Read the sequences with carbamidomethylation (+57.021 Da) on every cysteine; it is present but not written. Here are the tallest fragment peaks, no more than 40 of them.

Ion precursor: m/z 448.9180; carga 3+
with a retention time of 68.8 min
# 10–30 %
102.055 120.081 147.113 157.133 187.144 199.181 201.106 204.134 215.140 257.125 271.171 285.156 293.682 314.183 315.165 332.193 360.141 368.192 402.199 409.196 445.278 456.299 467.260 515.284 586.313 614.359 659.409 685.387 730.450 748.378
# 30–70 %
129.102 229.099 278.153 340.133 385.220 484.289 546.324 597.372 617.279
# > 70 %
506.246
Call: KANAVLLEPMMK 99%
Matched intensity: 58%
Bonds covered: 8 of 11
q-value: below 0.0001
Protein match: Elongation factor G (fusA, A0AAI8MNR2)
Location: 595-606
Species: Helicobacter cinaedi
Fragment annotation: 102.055 is Imm-E, 129.102 is y1-H2O, 147.113 is y1, 201.106 is int PM-CO, 229.099 is int PM, 257.125 is int ANA, 278.153 is y2, 285.156 is int NAV, 314.183 is b3, 360.141 is int PMM, 368.192 is b4-NH3, 385.220 is b4, 409.196 is y3, 467.260 is b5-NH3, 484.289 is b5, 506.246 is y4, 597.372 is b6, 617.279 is y5-H2O, 748.378 is y6
Apparently also in the isolation window: TGKDLVAITLQGK (3+), giving 204.134 is y2, 332.193 is y3, 402.199 is b4, 445.278 is y4, 515.284 is b5, 546.324 is y5, 659.409 is y6, 685.387 is b7, 730.450 is y7

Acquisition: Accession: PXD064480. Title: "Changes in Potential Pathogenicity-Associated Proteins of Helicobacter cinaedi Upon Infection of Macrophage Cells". Organism of origin: Helicobacter cinaedi CCUG 18818 = ATCC BAA-847. Bacterial cells lysed in SDS/urea, reduced with DTT, alkylated with iodoacetamide, trypsin digested, StageTip desalted; nanoLC on 50 cm C18 column, Q Exactive HF-X DDA top-15 HCD; Mascot and X! Tandem search. Conditions of this sample: strain: ATCC BAA-847. The peptides result from digestion with trypsin.